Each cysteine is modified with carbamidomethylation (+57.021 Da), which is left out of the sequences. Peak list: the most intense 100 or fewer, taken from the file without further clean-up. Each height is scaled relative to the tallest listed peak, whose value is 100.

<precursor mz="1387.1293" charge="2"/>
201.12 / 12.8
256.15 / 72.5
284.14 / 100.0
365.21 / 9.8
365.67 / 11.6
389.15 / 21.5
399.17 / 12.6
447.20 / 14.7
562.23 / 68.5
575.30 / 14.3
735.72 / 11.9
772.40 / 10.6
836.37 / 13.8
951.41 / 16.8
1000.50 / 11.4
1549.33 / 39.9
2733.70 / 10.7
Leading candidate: DLCPWYDGPSLLEYLDNM[Oxidation]SALER - 0.60 or other - 0.40
Ions assigned:
  389.15 b3
  951.41 y8
  575.30 y5
  201.12 a2
  1000.50 y9-CH4SO
  772.40 y7-CH4SO

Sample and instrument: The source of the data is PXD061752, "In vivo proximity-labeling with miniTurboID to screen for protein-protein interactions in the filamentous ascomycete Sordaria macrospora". The sample derives from Sordaria macrospora. Sample conditions: material: mycelium, biotin affinity-enriched proteins; medium: Biomalt maize medium. The digesting enzyme was trypsin. The instrument in this experiment was Q Exactive HF. Charge deconvolution was applied to those fragments whose charge was readable.